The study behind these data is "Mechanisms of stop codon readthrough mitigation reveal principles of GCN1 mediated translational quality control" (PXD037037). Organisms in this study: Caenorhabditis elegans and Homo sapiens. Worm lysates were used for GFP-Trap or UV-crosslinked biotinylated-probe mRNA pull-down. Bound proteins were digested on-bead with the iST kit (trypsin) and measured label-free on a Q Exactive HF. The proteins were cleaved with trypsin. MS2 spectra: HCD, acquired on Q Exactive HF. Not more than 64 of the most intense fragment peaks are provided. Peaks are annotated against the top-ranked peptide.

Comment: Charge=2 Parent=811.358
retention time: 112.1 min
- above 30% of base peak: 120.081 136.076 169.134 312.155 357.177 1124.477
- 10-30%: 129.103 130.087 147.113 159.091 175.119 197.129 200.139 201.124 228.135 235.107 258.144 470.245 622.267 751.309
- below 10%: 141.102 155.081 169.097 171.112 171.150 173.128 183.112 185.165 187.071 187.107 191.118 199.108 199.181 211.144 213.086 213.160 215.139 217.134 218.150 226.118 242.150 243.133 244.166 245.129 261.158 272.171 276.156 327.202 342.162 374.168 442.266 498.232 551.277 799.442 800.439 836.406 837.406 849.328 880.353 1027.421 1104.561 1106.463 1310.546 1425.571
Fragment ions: y1 at 147.113, y2 at 276.156, y6 at 622.267, y7 at 751.309, y8 at 880.353, y9 at 1027.421, y10 at 1124.477, y11 at 1310.546, y12 at 1425.571, b2 at 197.129, b3 at 312.155, b4 at 498.232, y1-H2O at 129.103, y1-NH3 at 130.087, y2-H2O at 258.144, y10-H2O at 1106.463, a2 at 169.134, internal-EG at 187.071, internal-PF-CO at 217.134, internal-PF at 245.129, internal-PFE at 374.168, F immonium at 120.081, W immonium at 159.091
Suggested sequence: PVDWPFEEGSSDEK
Reliability: 99%
Elemental formula: C72H100N16O27; Calculated mass: 1620.6944 Da; From protein: Multifunctional protein pyr-1 (pyr-1, Q18990); Residues: 1371-1384; Neutral mass: 1620.701 Da; Order taken from the database: P1-V2, G9-D12